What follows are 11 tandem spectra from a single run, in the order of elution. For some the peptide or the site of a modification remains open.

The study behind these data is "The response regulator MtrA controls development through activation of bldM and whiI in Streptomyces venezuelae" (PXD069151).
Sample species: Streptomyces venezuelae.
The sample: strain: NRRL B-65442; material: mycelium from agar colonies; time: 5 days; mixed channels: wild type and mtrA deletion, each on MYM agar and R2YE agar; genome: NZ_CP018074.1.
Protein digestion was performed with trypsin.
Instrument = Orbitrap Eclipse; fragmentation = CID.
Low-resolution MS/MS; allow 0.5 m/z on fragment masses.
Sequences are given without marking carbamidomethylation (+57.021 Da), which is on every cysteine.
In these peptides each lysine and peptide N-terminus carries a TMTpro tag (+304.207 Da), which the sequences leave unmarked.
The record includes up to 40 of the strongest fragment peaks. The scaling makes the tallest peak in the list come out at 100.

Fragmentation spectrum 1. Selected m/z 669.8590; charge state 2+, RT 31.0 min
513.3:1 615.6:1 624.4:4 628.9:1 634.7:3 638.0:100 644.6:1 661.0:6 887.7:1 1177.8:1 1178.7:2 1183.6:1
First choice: M(ox)AAQAATAQR
P(correct): 60%
Fragment annotation:
ion	m/z
p-H2O^2	661.0

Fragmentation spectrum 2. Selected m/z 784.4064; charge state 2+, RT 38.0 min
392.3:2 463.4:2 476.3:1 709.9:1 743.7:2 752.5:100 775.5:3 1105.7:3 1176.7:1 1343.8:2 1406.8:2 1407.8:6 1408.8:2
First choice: SAPQM(ox)QEITSR
P(correct): 90%
Molecular formula: C58[13C]7H111N17[15N]2O23S
Fragment annotation:
ion	m/z
p-H2O^2	775.5
y9	1105.7
b2	463.4
b1	392.3
y4	476.3

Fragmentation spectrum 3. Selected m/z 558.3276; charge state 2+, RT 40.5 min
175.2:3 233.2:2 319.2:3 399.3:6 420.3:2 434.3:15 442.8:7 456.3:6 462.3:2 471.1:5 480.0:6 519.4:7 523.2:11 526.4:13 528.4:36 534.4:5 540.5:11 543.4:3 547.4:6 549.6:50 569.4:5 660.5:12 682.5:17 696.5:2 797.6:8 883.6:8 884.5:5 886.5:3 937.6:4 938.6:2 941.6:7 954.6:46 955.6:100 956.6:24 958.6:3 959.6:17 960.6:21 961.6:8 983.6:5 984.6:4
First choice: ELLHSGR
P(correct): 99%
Molecular formula: C42[13C]7H83N13[15N]2O14
From protein: non-specific serine/threonine protein kinase (pknB, A0A5P2ASD5)
Fragment annotation:
ion	m/z
p-H2O^2	549.6
y6	682.5
b1	434.3
b3	660.5
b4	797.6
b6	941.6
a2	519.4
y4	456.3
b4^2	399.3
b2	547.4
b5	884.5
y5	569.4
y3	319.2
y1	175.2

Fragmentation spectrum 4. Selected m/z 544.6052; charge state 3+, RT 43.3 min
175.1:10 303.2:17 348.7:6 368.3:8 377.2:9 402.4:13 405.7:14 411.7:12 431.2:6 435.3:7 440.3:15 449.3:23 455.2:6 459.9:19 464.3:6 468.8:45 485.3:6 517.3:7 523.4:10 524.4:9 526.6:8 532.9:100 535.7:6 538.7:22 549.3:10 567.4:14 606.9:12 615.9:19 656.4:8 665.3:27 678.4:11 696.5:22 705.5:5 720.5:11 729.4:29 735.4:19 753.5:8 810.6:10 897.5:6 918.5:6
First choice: YVEGGSGEM(ox)VQR
P(correct): 99%
Molecular formula: C62[13C]7H111N17[15N]2O24S
Fragment annotation:
ion	m/z
y10^2 or b8-H2O^2	532.9
y9^2	468.8
b11^2	729.4
b10^2	665.3
b6^2	449.3
b3	696.5
p-H2O^3	538.7
y9-H2O^2	459.9
b9^2	615.9
y6	735.4
y2	303.2
b2	567.4
y3	402.4
y7^2	411.7
b9-H2O^2	606.9
b11-H2O^2	720.5
y5	678.4
y1	175.1
y4	549.3
b5	810.6
b10-H2O^2	656.4
y6^2	368.3
b4	753.5
b6	897.5
y8-H2O^2	431.2
y9-H2O	918.5

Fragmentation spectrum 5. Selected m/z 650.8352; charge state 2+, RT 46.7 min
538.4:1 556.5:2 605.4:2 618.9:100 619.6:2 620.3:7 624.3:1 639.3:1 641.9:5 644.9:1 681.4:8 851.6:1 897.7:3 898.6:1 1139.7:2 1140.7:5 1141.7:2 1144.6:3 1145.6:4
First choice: GGFDAVQM(ox)R
P(correct): 90%
Molecular formula: C49[13C]7H90N14[15N]2O17S
Fragment annotation:
ion	m/z
b4	681.4
y5	620.3
p-H2O^2	641.9
b6	851.6
a3	538.4

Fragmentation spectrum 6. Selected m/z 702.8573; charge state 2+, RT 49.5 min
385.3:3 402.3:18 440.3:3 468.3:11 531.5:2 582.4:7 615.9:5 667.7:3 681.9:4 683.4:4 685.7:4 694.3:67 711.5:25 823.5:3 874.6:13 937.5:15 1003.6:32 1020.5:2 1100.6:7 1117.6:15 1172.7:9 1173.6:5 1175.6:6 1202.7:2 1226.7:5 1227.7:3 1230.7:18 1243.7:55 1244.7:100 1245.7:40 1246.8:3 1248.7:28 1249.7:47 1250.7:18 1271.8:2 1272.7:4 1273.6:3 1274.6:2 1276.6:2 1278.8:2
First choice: YNEYENLR
P(correct): 99%
Molecular formula: C56[13C]7H94N14[15N]2O20
From protein: Proteasome subunit alpha (prcA, A0A5P2CIK2)
Fragment annotation:
ion	m/z
b5	1003.6
b3	711.5
b7	1230.7
y3	402.3
y7	937.5
b6	1117.6
b4	874.6
b1	468.3
b2	582.4
b6-NH3	1100.6
a3	683.4
a1	440.3
y6	823.5
y3-NH3	385.3
a7	1202.7

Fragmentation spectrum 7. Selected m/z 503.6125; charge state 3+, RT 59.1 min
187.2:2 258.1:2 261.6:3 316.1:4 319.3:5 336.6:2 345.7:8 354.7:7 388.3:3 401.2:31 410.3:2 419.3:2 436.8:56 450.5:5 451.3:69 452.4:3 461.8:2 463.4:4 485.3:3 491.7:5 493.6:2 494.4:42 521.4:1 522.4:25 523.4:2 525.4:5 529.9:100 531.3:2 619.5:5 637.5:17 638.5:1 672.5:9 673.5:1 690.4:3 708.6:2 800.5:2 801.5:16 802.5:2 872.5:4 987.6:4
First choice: GYFEADAK
P(correct): 99%
Molecular formula: C57[13C]14H107N11[15N]4O20
From protein: Valine--tRNA ligase (valS, A0A5P2DHV2)
Fragment annotation:
ion	m/z
b7^2	529.9
y1	451.3
b5^2	436.8
b6^2	494.4
b4^2	401.2
y2	522.4
y3	637.5
b4	801.5
b3	672.5
y4-H2O^2	345.7
y4^2	354.7
y3^2	319.3
b2	525.4
y3-H2O	619.5
b6	987.6
b5	872.5
y1 isotope	452.4
b6-H2O^2	485.3
y4-H2O	690.4
b4 isotope	802.5
y2 isotope	523.4
y5-H2O^2	410.3
y5^2	419.3
y3 isotope	638.5
b3 isotope	673.5

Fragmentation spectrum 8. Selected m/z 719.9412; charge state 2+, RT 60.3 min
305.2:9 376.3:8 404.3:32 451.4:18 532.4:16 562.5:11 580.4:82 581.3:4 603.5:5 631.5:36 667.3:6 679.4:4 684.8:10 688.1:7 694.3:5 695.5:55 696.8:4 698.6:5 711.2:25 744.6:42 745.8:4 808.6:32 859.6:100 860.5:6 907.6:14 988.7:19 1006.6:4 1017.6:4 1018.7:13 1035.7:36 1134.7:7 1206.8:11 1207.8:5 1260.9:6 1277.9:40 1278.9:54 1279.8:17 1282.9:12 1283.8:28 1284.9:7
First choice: VQVLDEK
P(correct): 99%
Molecular formula: C52[13C]14H113N11[15N]4O19
From protein: Probable cytosol aminopeptidase (pepA, A0A5P2BC10)
Fragment annotation:
ion	m/z
b5	859.6
y2	580.4
y3	695.5
b4	744.6
y6	1035.7
b3	631.5
b1	404.3
y4	808.6
p-H2O^2	711.2
b6	988.7
y1	451.4
b2	532.4
y5	907.6
y6-NH3	1018.7
y2-H2O	562.5
a1	376.3
b5 isotope	860.5
a3	603.5
y2 isotope	581.3
y6-H2O	1017.6

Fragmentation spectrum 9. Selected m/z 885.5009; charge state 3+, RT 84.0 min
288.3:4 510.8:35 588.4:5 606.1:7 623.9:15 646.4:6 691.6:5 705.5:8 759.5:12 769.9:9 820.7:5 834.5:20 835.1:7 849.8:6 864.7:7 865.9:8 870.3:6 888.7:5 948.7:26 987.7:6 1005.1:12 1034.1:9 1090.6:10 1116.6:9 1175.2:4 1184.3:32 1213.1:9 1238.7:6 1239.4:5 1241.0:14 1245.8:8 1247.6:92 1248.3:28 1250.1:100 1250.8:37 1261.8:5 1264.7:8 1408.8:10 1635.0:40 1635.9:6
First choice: GLLKPEYEEVELGTAEIR
P(correct): 99%
Molecular formula: C107[13C]14H198N24[15N]4O37
From protein: Translation initiation factor IF-2 (infB, A0A5P2CYG8)
Fragment annotation:
ion	m/z
y14	1635.0
b4^2	510.8
b16^2	1184.3
b11^2	948.7
b9^2	834.5
b17^2	1241.0
y7	759.5
b12^2	1005.1
y12	1408.8
y16^2	1090.6
y10	1116.6
y11	1245.8
y6	646.4
y9	987.7
y14 isotope	1635.9
y8	888.7
b3	588.4
y2	288.3
b16-H2O^2	1175.2

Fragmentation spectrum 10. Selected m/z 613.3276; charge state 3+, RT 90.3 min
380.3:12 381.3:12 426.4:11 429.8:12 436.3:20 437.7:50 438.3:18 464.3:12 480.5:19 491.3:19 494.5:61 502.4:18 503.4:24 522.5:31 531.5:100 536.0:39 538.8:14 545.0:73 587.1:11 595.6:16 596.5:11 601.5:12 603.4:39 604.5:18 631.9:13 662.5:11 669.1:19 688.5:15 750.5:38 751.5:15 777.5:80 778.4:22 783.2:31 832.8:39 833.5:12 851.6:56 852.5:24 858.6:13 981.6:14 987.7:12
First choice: MPDEPITFTDLVR
P(correct): 99%
Molecular formula: C76[13C]7H133N17[15N]2O25S
From protein: Glutamate--tRNA ligase (gltX, A0A5P2DQN6)
Fragment annotation:
ion	m/z
y9^2	531.5
b4	777.5
b7^2	545.0
b6^2	494.5
y7	851.6
b12^2	832.8
b7-H2O^2	536.0
y5	603.4
y6	750.5
b11^2	783.2
y7 isotope	852.5
b4 isotope	778.4
b1	436.3
b9^2	669.1
y5 isotope	604.5
y4	502.4
y6 isotope	751.5
b6	987.7
y10-H2O^2	587.1
y7^2	426.4

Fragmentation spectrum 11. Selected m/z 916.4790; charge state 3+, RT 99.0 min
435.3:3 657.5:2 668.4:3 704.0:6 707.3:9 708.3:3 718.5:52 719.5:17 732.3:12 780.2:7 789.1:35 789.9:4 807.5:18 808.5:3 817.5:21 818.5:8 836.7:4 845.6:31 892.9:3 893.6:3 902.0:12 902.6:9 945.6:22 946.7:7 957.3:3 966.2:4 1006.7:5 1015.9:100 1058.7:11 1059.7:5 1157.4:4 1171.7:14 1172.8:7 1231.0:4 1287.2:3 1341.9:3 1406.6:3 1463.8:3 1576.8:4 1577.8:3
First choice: GATGSEPDSGDGAGILLQVPDAFLR
P(correct): 90%
Molecular formula: C113[13C]7H192N30[15N]2O41
Fragment annotation:
ion	m/z
b19^2	1015.9
y6	718.5
b15^2	789.1
b16^2	845.6
y8	945.6
y7	817.5
b6	807.5
y6 isotope	719.5
y10	1171.7
b17^2	902.0
b14^2	732.3
y9	1058.7
y13^2	707.3
y7 isotope	818.5
y8 isotope	946.7
y10 isotope	1172.8
b13^2	704.0
b19-H2O^2	1006.7
y9 isotope	1059.7
b15	1576.8
b18^2	966.2
b16-H2O^2	836.7
b22^2	1157.4
b12^2	668.4
b6 isotope	808.5
y3	435.3
b14	1463.8
b17-H2O^2	892.9
b24^2	1287.2
y12	1341.9
b15 isotope	1577.8
b13	1406.6